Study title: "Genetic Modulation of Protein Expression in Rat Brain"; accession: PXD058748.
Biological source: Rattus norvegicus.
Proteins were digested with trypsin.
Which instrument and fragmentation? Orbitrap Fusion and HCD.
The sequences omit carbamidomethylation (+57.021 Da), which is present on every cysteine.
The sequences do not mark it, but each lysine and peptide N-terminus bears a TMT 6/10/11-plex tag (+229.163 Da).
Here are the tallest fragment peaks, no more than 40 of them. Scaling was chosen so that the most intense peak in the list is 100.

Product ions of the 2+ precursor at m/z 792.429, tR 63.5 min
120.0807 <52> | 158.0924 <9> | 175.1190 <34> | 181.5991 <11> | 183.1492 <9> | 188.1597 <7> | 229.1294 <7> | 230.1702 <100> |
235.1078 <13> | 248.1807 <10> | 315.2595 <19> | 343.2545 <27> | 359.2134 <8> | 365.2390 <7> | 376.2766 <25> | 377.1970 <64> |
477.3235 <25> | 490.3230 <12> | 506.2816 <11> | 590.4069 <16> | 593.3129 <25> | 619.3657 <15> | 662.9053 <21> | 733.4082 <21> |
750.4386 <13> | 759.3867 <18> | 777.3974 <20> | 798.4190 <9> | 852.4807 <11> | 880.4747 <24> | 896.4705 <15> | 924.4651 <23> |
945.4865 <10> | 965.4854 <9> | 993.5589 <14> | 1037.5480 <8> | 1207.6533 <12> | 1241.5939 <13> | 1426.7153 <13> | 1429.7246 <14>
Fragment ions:
175.1190: y1
377.1970: y3
965.4854: y8
1241.5939: y10
343.2545: b1
490.3230: b2
619.3657: b3
733.4082: b4
880.4747: b5
993.5589: b6
1207.6533: b8
158.0924: y1-NH3
229.1294: y2-NH3
315.2595: a1
852.4807: a5
120.0807: imm F
230.1702: tag ion
Ranked matches:
- LFENFLVDMAR	99%
Mods: only the fixed ones
Chemical formula: C70[13C]4H115N16[15N]O19S
Matched intensity: 57%
Bond coverage: 8 of 10
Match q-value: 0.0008
From protein: Inositol 1,4,5-trisphosphate-gated calcium channel ITPR2 (Itpr2, P29995)
Location: 1450-1460
Protein's organism: Rattus norvegicus
Order not shown by the fragments: V7-D8, M9-A10